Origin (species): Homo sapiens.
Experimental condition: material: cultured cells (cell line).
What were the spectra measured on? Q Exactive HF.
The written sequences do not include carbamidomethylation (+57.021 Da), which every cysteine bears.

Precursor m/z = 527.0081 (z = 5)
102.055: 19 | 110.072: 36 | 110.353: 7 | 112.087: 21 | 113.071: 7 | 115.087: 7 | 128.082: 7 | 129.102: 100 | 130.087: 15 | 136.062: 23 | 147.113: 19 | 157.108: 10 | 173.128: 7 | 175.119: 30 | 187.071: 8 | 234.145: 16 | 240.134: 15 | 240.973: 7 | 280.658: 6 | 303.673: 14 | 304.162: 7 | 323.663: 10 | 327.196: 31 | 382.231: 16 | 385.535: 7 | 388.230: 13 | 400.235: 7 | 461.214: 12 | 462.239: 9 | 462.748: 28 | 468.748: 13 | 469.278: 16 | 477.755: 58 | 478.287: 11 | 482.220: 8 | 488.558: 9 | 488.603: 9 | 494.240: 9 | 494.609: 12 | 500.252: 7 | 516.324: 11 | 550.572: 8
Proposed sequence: no confident match